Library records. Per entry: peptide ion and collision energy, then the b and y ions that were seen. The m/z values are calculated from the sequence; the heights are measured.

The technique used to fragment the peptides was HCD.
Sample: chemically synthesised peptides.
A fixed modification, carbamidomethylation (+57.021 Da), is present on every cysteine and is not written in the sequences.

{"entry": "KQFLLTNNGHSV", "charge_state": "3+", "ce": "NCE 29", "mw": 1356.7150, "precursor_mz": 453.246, "mz_values": [118.086,205.118,257.161,314.146,342.177,364.670,366.226,399.199,404.229,513.242,517.313,627.284,630.397,728.332,731.445], "intensity_values": [22,9,8,4,15,9,4,21,27,28,100,44,58,33,4], "annotation": ["y1","y2","b2","y6++","y3","y7++","b6++","y4","b3","y5","b4","y6","b5","y7","b6"]}

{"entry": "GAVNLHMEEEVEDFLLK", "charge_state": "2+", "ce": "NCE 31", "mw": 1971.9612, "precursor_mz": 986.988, "mz_values": [147.113,228.134,260.197,342.177,373.281,455.261,520.349,555.748,592.320,635.376,723.361,727.317,759.861,764.419,816.403,852.403,863.487,873.424,981.446,1110.488,1121.573,1209.557,1250.615,1338.599,1381.656,1453.626,1518.714,1600.695,1713.779,1826.863], "intensity_values": [93,32,99,46,40,34,70,19,89,37,50,63,79,18,13,37,22,29,19,58,32,37,72,32,100,64,79,34,26,18], "annotation": ["y1","b3","y2","b4","y3","b5","y4","b10++","b6","y5","b7","b13++","y12++","y6","y13++","b8","y7","y14++","b9","b10","y9","b11","y10","b12","y11","b13","y12","b14","b15","b16"]}

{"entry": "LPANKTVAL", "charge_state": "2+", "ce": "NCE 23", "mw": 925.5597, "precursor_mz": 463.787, "mz_values": [132.102,203.139,211.144,282.181,362.721,398.240,407.245,645.393,716.430,724.435,795.472,813.483], "intensity_values": [5,8,6,1,1,7,100,3,13,5,5,10], "annotation": ["y1","y2","b2","b3","b7++","b8++","y8++","y6","y7","b7","b8","y8"]}

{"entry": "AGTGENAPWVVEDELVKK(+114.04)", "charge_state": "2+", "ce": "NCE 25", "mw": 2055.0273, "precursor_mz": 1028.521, "mz_values": [261.156,287.135,389.251,416.178,488.319,530.221,601.258,601.403,698.310,728.396,730.446,763.914,820.936,845.473,884.390,913.968,964.492,974.515,983.458,993.002,1073.584,1082.526,1172.652,1211.569,1326.596,1358.731,1455.784,1526.821,1640.864,1667.791], "intensity_values": [17,1,40,6,11,10,44,6,2,9,9,3,3,11,6,3,5,28,14,3,40,9,14,3,4,7,100,11,7,4], "annotation": ["y1","b4","y2","b5","y3","b6","b7","y4","b8","y11++","y5","y12++","y13++","y6","b9","y15++","y16++","y7","b10","y17++","y8","b11","y9","b12","b13","y10","y11","y12","y13","b16"]}

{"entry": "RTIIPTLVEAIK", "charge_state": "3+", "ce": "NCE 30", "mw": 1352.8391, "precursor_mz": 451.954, "mz_values": [147.113,258.156,260.197,280.176,291.192,331.234,371.240,435.768,460.277,484.324,559.345,672.429,682.425,773.477,795.509,870.529], "intensity_values": [22,5,9,2,1,14,95,21,18,100,35,20,16,19,5,23], "annotation": ["y1","b2","y2","y5++","b5++","y3","b3","y8++","y4","b4","y5","y6","b6","y7","b7","y8"]}

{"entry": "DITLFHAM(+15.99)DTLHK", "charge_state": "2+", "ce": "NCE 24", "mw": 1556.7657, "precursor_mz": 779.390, "mz_values": [147.113,229.118,284.172,330.166,397.256,443.250,484.735,498.303,558.269,581.266,590.318,613.330,614.811,665.335,706.337,721.877,727.377,760.366,798.414,831.403,945.450,968.462,1060.477,1115.530,1161.525,1228.614,1274.609,1329.662,1411.667], "intensity_values": [13,18,49,55,7,36,22,55,38,4,20,7,33,87,84,47,40,16,20,53,7,100,36,58,7,11,40,7,9], "annotation": ["y1","b2","y2","b3","y3","b4","y8++","y4","y9++","b10++","b5","y5","y10++","y11++","b12++","y12++","b6","y6","b7","y7","b8","y8","b9","y9","b10","y10","b11","y11","b12"]}